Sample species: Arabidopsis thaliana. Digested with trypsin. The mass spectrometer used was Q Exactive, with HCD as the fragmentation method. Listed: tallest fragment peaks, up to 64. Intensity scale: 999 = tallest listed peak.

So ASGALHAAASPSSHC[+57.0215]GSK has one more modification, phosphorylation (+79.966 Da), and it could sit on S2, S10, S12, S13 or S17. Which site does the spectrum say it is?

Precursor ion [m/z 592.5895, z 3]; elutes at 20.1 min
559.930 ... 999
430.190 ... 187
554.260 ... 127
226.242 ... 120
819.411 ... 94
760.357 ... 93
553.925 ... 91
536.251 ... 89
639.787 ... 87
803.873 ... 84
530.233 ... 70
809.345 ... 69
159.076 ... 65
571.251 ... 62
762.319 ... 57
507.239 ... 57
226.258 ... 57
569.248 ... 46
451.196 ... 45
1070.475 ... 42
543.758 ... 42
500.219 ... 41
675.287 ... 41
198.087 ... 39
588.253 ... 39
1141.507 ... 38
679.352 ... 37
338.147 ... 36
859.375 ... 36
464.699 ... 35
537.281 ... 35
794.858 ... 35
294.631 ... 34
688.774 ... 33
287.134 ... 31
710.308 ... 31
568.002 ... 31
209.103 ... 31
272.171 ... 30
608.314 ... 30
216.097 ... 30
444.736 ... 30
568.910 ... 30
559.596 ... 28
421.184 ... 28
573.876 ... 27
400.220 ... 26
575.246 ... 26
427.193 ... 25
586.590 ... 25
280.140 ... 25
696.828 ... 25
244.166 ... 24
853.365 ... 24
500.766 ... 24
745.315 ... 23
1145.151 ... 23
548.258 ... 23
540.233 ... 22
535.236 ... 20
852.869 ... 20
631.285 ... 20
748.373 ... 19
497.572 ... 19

It sits on S10: ASGALHAAAS[+79.9663]PSSHC[+57.0215]GSK. The fragment evidence, y8++ at 430.190, y7 at 762.319 and y8 at 859.375, agrees with S10 but not with S12. A fit to y8++ at 430.190, y6 at 675.287 and y7 at 762.319 is obtained with S10 and not with S13. What is seen for y8++ at 430.190, y4 at 451.196 and y7 at 762.319 fits S10 and does not fit S17.

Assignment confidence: 99%
Fragment annotation:
y4	451.196
y5 +H	588.253
y5++	294.631
y6 +S	675.287
y6++	338.147
y7 +S	762.319
y8 +P	859.375
y8++	430.190
y13++	688.774
y14++ +L	745.315
y16++ +GA	809.345
y17+++ +S	568.910
b2 +AS	159.076
b3 +G	216.097
b4 +A	287.134
b5 +L	400.220
b6 +H	537.281
b7 +A	608.314
b8 +A	679.352
y8-H2O++	421.184
y9-H3PO4++	464.699
y10-H3PO4++	500.219
y11-H3PO4	1070.475
y12-H3PO4	1141.507
y12-H3PO4++	571.251
y13-H3PO4++	639.787
y16-H3PO4++	760.357
y17-H3PO4++	803.873
b3-H2O	198.087
b10-H3PO4	819.411
prec-H3PO4+++	559.930
prec-H2O+++	586.590
int(HA)	209.103
int(HAA)	280.140
y17+++ isotope	569.248